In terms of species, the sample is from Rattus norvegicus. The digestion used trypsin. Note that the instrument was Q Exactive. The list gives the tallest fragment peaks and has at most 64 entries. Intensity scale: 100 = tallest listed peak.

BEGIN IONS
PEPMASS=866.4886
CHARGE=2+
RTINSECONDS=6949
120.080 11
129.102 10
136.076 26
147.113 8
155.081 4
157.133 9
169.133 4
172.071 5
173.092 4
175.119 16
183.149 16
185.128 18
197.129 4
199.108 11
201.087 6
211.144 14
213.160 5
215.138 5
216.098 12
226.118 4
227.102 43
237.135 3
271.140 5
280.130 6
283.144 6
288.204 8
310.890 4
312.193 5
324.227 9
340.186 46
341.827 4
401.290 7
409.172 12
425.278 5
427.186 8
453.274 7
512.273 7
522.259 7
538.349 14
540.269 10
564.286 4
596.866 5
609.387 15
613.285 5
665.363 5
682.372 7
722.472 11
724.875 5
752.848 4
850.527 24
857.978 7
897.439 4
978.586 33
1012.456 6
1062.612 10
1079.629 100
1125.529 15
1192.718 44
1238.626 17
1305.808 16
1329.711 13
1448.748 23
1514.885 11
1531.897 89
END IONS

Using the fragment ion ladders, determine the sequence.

For precursor m/z 866.4886 and charge 2+: neutral mass 1730.963 Da.

Start at 19.018 (water plus a proton) and follow the y series from the C-terminus:
y1 175.119: +156.101 = R
y2 288.204: +113.085 = L/I
y3 401.290: +113.086 = L/I
y4 538.349: +137.059 = H
y5 609.387: +71.038 = A
y6 722.472: +113.085 = L/I
y7 850.527: +128.055 = Q
y8 978.586: +128.059 = Q
y9 1079.629: +101.043 = T
y10 1192.718: +113.089 = L/I
y11 1305.808: +113.090 = L/I
y13 1531.897: +226.089 = tentatively E + P, order unknown
Beyond the last y ion, up to the whole peptide (MH+): 200.07 = tentatively A + E, order unknown

b series, N-terminal residue first, counted from a proton (1.007):
b2 201.087: +200.080 = tentatively A + E, order unknown
b4 427.186: +226.099 = tentatively E + P, order unknown
b5 540.269: +113.083 = L/I

Combined: <gap 200.080><gap 226.099>LLTQQLAHLLR. These steps give only the mass of each gap. Any L could be I.

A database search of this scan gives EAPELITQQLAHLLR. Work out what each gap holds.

EA weighs 200.080, for the gap of 200.080.
PE weighs 226.095, for the gap of 226.099.
The peptide's calculated mass is 1730.968 Da.

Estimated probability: 0.99
Ions assigned: internal LA-CO = 157.133, a2 = 173.092, y1 = 175.119, internal LA = 185.128, internal IT-H2O = 197.129, internal PE-CO = 199.108, b2 = 201.087, internal IT = 215.138, internal PE = 227.102, b3-H2O = 280.130, y2 = 288.204, internal PEL = 340.186, y3 = 401.290, b4-H2O = 409.172, b4 = 427.186, internal PELI = 453.274, a5 = 512.273, b5-H2O = 522.259, y4 = 538.349, b5 = 540.269, y10++ = 596.866, y5 = 609.387, y6 = 722.472, y7 = 850.527, parent-NH3++ = 857.978, y8 = 978.586, y9-NH3 = 1062.612, y9 = 1079.629, y10 = 1192.718, y11 = 1305.808, y13-NH3 = 1514.885, y13 = 1531.897